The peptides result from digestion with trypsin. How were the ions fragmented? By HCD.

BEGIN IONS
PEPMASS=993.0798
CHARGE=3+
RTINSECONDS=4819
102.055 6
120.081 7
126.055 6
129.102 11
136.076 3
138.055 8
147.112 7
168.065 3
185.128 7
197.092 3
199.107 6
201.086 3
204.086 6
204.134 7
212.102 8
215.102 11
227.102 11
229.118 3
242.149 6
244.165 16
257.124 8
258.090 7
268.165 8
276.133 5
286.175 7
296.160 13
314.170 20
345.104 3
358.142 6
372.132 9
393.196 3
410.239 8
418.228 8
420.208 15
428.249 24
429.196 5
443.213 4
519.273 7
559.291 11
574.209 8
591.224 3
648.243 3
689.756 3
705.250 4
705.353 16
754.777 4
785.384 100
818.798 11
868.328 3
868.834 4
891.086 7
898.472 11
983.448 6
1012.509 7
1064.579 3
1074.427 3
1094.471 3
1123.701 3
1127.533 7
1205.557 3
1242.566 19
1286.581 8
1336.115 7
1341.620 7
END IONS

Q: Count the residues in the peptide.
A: Residue count: 26.

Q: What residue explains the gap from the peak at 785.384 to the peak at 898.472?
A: Spacing 113.088 -> leucine or isoleucine (L/I), residue mass 113.084.

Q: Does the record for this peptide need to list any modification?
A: Yes; carbamidomethylation on C1.

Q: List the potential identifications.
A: C[Carbamidomethyl]PNMAMKEADDDEEVDDNIPEMPSPK, secure, 99%

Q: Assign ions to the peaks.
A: 102.055 (imm E) | 129.102 (y1-H2O) | 147.112 (y1) | 199.107 (int(PE-CO)) | 201.086 (int(EA)) | 212.102 (int(PN)) | 215.102 (int(VD)) | 227.102 (int(PE)) | 229.118 (int(EV)) | 244.165 (y2) | 258.090 (b2) | 314.170 (y3-NH3) | 345.104 (int(DDN)) | 358.142 (int(PEM)) | 372.132 (b3) | 393.196 (y7²⁺) | 410.239 (y4-H2O) | 428.249 (y4) | 559.291 (y5) | 574.209 (b5) | 689.756 (b12²⁺) | 705.250 (b6) | 785.384 (y7) | 818.798 (b14²⁺) | 868.328 (b15²⁺) | 868.834 (b15²⁺ iso1) | 898.472 (y8) | 1012.509 (y9) | 1127.533 (y10) | 1242.566 (y11)

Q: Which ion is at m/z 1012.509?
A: Ion y9 is the peak at m/z 1012.509: the last 9 residues (NIPEMPSPK), charge 1+.